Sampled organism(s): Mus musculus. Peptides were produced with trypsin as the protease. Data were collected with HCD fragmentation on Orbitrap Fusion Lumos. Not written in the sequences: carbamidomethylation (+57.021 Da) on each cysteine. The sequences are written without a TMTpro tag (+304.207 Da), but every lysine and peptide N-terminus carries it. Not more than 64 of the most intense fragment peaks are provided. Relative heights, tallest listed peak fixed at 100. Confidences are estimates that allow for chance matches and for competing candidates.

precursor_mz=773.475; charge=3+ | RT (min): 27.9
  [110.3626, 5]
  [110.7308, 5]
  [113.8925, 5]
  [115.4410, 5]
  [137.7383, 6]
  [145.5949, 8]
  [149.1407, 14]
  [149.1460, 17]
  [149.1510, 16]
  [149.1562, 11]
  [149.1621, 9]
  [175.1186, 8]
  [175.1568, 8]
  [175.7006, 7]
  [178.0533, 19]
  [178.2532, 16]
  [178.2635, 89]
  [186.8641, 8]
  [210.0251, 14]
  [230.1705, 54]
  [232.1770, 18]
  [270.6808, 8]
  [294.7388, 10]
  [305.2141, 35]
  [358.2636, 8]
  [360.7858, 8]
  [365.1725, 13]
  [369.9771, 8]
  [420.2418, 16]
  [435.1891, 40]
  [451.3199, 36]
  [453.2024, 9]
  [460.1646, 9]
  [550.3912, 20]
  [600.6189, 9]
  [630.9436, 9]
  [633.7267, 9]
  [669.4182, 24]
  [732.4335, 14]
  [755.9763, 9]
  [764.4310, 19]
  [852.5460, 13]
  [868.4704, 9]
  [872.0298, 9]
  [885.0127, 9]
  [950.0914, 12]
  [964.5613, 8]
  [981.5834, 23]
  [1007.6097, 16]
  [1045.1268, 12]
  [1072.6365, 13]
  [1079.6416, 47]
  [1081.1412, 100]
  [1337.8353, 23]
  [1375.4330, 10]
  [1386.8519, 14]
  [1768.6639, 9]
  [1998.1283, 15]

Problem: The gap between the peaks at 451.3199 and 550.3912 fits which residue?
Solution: The gap is 99.0713, which matches valine (V), residue mass 99.0684.

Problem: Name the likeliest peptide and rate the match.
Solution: DKEPKEEVK
Certainty: 99%
Alternatives: nothing close

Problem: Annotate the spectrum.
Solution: 305.2141 (tag ion), 420.2418 (b1), 451.3199 (y1), 550.3912 (y2), 633.7267 (y8+++), 669.4182 (y6++), 755.9763 (b5++), 852.5460 (b2), 885.0127 (b7++), 950.0914 (y8++), 964.5613 (b3-NH3), 981.5834 (b3), 1337.8353 (y6)